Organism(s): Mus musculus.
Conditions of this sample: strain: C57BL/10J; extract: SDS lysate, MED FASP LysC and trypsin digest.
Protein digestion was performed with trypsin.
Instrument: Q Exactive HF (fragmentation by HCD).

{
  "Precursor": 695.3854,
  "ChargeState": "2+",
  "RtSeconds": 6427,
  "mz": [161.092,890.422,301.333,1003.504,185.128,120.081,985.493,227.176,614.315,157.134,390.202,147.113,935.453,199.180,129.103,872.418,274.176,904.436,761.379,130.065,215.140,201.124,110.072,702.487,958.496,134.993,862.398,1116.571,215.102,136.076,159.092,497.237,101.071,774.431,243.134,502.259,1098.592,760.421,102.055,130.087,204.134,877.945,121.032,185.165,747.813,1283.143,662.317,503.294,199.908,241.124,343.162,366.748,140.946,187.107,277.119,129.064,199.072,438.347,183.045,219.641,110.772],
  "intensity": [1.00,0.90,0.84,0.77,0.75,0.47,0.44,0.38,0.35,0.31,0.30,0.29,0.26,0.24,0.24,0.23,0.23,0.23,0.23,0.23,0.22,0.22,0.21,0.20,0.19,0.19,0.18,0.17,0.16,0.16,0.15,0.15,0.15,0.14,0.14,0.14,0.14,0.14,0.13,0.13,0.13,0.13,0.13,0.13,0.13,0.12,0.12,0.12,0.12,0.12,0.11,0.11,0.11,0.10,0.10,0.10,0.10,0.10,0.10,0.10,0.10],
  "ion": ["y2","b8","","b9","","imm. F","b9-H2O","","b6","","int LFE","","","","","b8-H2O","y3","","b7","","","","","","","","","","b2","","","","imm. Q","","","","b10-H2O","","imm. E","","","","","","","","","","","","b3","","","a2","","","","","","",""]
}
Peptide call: VDQGTLFELILAA
Estimated confidence: 99%
PTMs: none; Theoretical neutral mass: 1388.7551 Da; Precursor error: +0.8 ppm; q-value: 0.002; Organism: Mus musculus; Cleavage: one end was not made by the enzyme